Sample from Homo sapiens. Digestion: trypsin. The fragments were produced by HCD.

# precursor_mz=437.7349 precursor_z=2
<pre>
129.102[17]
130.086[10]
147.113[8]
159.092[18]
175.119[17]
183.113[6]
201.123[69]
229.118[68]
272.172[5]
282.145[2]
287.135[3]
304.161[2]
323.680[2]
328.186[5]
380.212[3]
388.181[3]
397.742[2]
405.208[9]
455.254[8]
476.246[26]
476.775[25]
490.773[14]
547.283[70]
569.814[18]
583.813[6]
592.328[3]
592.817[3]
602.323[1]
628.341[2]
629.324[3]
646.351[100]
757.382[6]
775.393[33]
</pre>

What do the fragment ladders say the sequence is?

A precursor at m/z 437.7349 with charge 2+ means a neutral mass of 873.455 Da.

y series | from C-terminus | start H2O + H+ (19.018):
y1 175.119: +156.101 = R
y2 304.161: +129.042 = E
y3 405.208: +101.047 = T
y4 476.246: +71.038 = A
y5 547.283: +71.037 = A
y6 646.351: +99.068 = V
y7 775.393: +129.042 = E
MH+ - last y ion: 99.07 = V

The b ions, taken from the N-terminus, build up from a proton (1.007):
b2 229.118: +228.111 = a gap that fits D + L/I, or E + V, or M + P (order open)
b3 328.186: +99.068 = V

The matched peptide reads VEVAATER and has a calculated mass of 873.456 Da.

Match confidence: very high
Fragment matches:
| m/z | ion |
|---|---|
| 175.119 | y1 +R |
| 304.161 | y2 +E |
| 405.208 | y3 +T |
| 476.246 | y4 +A |
| 547.283 | y5 +A |
| 646.351 | y6 +V |
| 323.680 | y6(2+) |
| 775.393 | y7 +E |
| 229.118 | b2 +VE |
| 328.186 | b3 +V |
| 287.135 | y2-17 |
| 388.181 | y3-17 |
| 628.341 | y6-18 |
| 629.324 | y6-17 |
| 757.382 | y7-18 |
| 201.123 | a2 |